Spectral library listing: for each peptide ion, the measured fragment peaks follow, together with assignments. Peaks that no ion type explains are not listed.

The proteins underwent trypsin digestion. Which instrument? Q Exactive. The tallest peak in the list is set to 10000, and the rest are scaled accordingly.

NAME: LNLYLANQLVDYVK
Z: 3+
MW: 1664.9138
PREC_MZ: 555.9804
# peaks
(101.072, 762) [imm. Q]
(129.103, 2754) [y1-H2O]
(130.087, 2075) [y1-NH3]
(136.076, 10000) [imm. Y]
(147.113, 2856) [y1]
(186.088, 709) [internal AN]
(200.139, 1660) [a2]
(211.108, 1511) [b2-NH3]
(215.102, 507) [internal VD]
(228.135, 7534) [b2]
(243.110, 959) [internal NQ]
(246.182, 1831) [y2]
(249.160, 2354) [internal LY-CO]
(251.103, 1306) [internal DY-CO]
(277.155, 1727) [internal LY]
(279.097, 1665) [internal DY]
(299.172, 514) [internal LAN]
(328.187, 699) [internal LVD]
(341.219, 3611) [b3]
(378.166, 2656) [internal VDY]
(390.239, 504) [internal LYL]
(391.197, 1532) [internal NLY]
(409.245, 1827) [y3]
(487.255, 433) [b4-NH3]
(504.281, 1279) [b4]
(524.274, 3335) [y4]
(623.341, 3887) [y5]
(736.424, 1459) [y6]
END
ID confidence: 99%

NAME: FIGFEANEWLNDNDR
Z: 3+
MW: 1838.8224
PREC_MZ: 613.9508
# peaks
(112.087, 327) [imm. R-NH3]
(120.081, 10000) [imm. F]
(159.092, 7769) [imm. W]
(175.120, 3320) [y1]
(177.103, 1912) [internal GF-CO]
(186.088, 693) [internal AN]
(205.098, 1246) [internal GF]
(230.078, 481) [internal ND]
(233.166, 3521) [a2]
(244.093, 472) [internal NE]
(249.124, 439) [internal FE-CO]
(261.160, 604) [b2]
(273.119, 379) [y2-NH3]
(277.118, 439) [internal FE]
(297.121, 451) [internal EAN-H2O]
(315.131, 677) [internal EAN]
(318.183, 383) [b3]
(334.139, 630) [internal GFE]
(387.165, 510) [y3-NH3]
(404.190, 1581) [y3]
(519.217, 1102) [y4]
(616.230, 1046) [y5-NH3]
(633.261, 4976) [y5]
(746.345, 3718) [y6]
(932.417, 1004) [y7]
END
ID confidence: 99%